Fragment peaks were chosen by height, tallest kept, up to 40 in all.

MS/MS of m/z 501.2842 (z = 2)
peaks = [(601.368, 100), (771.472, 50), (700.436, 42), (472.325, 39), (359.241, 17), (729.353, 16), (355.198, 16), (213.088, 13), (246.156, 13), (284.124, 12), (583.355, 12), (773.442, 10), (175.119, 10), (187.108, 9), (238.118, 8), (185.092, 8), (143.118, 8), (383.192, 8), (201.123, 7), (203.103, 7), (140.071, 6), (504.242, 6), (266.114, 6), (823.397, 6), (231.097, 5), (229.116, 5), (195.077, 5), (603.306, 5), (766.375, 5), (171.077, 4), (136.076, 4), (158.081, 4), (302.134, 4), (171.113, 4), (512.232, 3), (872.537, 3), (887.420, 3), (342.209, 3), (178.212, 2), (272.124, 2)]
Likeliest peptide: ETAVELLAR (99%)
PTMs: none
Chemical formula: C43H76N12O15
Monoisotopic mass: 1000.5553 Da
Cleavages seen: 7 of 8
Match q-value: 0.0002
From protein: DnaJ homolog subfamily C member 13 isoform X1 (LOC113505489, A0A7E5WT66)
Taxon: Trichoplusia ni
Precursor neutral mass: 1000.554 Da
Stretches of unproven order: E1-T2
Matched peaks: 175.12 y1; 246.16 y2; 359.24 y3; 472.33 y4; 601.37 y5; 700.44 y6; 771.47 y7; 231.10 b2; 302.13 b3; 583.36 y5-H2O; 213.09 b2-H2O; 284.12 b3-H2O; 383.19 b4-H2O; 512.23 b5-H2O; 203.10 a2; 143.12 int. AV-CO; 171.11 int. AV; 201.12 int. VE-CO; 229.12 int. VE

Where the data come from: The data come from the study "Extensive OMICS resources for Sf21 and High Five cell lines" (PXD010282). Species in the dataset: Spodoptera frugiperda and Trichoplusia ni. Sample conditions: strain: High Five; material: cells; extract: tryptic peptides, high pH reversed-phase prefractionated; method: MaxQuant Andromeda peak list, HCD FTMS. Digestion protease: trypsin. Fragments with a clear isotope pattern were recalculated as singly charged ions.